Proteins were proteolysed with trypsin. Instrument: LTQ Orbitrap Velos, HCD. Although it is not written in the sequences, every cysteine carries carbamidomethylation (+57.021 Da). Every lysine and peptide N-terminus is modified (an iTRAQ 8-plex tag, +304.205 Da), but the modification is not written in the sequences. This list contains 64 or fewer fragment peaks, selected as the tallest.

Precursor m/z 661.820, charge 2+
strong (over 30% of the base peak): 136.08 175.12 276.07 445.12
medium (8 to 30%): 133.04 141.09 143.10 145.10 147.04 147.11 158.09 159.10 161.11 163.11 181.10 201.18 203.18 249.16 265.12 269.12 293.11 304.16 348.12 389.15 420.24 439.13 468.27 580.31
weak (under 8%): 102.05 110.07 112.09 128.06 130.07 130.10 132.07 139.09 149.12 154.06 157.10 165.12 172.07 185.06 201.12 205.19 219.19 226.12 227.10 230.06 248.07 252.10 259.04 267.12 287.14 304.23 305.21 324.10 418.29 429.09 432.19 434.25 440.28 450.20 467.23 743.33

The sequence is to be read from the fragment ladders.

For precursor m/z 661.820 and charge 2+: neutral mass 1321.625 Da.

y series, read from the C-terminus, beginning at water plus a proton (19.018):
y1 175.12: +156.10 = R
y2 304.16: +129.04 = E
y3 467.23: +163.07 = Y
y4 580.31: +113.08 = L/I
From the last y ion to the intact peptide (MH+): 742.32 = an unassigned stretch

The b series is read from the N-terminus and starts from a proton (1.007):
b1 468.27: +467.26 = Y with the terminal +304.21
b3 743.33: +275.06 = tentatively C(+57.02) + D, order unknown

From these steps alone: Y[275.06]LYER. L = Leu or Ile.

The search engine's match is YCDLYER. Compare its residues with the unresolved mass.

275.06: C(+57.02)D, 275.058 by calculation
Total: 1321.628 Da calculated, 1321.625 Da from the precursor.

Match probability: 0.99
Explained peaks: 136.08 is imm Y, 175.12 is y1, 158.09 is y1-17, 580.31 is y4, 389.15 is int. CDL, 468.27 is b1, 133.04 is imm C(cam), 304.16 is y2, 287.14 is y2-17, 112.09 is imm R-17, 743.33 is b3, 305.21 is tag ion, 467.23 is y3, 450.20 is y3-17, 102.05 is imm E, 440.28 is a1